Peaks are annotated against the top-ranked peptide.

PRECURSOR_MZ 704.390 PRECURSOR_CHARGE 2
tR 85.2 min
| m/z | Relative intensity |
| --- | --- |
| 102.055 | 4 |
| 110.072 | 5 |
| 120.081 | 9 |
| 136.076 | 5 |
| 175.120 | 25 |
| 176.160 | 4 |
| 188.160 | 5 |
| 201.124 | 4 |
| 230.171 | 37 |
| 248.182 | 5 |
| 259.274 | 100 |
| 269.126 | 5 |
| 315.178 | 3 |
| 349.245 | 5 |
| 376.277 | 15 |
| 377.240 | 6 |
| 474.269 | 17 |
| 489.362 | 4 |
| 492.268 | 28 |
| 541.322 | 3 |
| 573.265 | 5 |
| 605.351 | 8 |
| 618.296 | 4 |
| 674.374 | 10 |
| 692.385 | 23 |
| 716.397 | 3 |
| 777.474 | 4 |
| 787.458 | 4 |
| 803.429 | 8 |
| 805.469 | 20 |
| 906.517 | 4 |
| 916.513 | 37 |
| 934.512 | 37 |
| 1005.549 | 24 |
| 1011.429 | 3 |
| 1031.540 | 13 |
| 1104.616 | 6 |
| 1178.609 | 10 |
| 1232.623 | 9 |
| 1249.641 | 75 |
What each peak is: y(1) = 175.120, y(4) = 474.269, y(6) = 716.397, y(7) = 803.429, y(8) = 916.513, y(9) = 1031.540, b(1) = 377.240, b(2) = 492.268, b(3) = 605.351, b(4) = 692.385, b(5) = 805.469, b(6) = 934.512, b(7) = 1005.549, b(8) = 1104.616, b(4)-H2O = 674.374, b(5)-H2O = 787.458, a(1) = 349.245, a(5) = 777.474, a(6) = 906.517, LS internal = 201.124, imm(E) = 102.055, imm(F) = 120.081, whole tag = 230.171
Suggested sequence: (tmt)-FDLSLEAVER
P(correct): 99%
PTMs: a TMT 6/10/11-plex tag on the N-terminus
Monoisotopic mass: 1406.7608 Da
Intensity explained: 56%
Bond coverage: 9 of 9
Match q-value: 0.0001
Source protein: Surfactin synthase subunit 2 (srfAB, Q04747)
Order not fixed by the main ion series: none

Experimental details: This sample is of Bacillus subtilis PY79 origin. Sample conditions: strain: PY79; material: mature spores; extract: high pH reversed-phase peptide fraction; fraction: 3. Protease: trypsin. MS instrument: Orbitrap Fusion.